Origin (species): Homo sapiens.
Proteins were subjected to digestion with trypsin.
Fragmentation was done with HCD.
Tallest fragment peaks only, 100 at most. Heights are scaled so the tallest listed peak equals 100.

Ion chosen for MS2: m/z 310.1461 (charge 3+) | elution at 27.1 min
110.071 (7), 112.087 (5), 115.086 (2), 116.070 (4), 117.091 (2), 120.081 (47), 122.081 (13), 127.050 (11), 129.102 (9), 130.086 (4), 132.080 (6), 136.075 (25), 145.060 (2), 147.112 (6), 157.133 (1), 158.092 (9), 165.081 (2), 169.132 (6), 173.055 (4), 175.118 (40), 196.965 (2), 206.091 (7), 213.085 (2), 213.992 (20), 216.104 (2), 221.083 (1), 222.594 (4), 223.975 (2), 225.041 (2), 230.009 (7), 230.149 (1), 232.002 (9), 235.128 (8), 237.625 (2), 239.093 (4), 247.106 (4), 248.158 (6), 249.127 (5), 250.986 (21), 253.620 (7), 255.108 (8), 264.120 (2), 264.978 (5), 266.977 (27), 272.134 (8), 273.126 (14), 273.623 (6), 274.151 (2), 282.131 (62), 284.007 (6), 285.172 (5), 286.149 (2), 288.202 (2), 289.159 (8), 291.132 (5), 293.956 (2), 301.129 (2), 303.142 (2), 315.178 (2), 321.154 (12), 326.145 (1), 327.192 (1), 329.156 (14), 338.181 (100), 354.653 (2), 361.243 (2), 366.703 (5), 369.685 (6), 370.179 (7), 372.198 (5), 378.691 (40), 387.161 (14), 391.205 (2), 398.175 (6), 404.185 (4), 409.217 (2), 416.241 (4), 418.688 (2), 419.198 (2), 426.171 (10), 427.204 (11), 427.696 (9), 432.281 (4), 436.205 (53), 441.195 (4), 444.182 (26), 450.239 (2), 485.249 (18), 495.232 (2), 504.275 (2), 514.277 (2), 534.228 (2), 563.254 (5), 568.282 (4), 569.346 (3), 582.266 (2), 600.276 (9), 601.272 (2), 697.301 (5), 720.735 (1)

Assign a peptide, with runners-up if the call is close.
GDRDFYR
Conf.: 99%

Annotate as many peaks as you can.
112.09 -> imm. R-NH3, 120.08 -> imm. F, 136.08 -> imm. Y, 145.06 -> a2, 158.09 -> y1-NH3, 165.08 -> b3++, 173.06 -> b2, 175.12 -> y1, 222.59 -> b4++, 272.13 -> int DR, 321.15 -> y2-NH3, 329.16 -> b3, 338.18 -> y2, 369.69 -> y5-H2O++, 370.18 -> y5-NH3++, 378.69 -> y5++, 387.16 -> int DRD, 426.17 -> b4-H2O, 427.20 -> y6-H2O++, 427.70 -> y6-NH3++, 436.21 -> y6++, 444.18 -> b4, 485.25 -> y3, 534.23 -> int DRDF, 582.27 -> y4-H2O, 600.28 -> y4

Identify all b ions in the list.
b2, b3 and b4.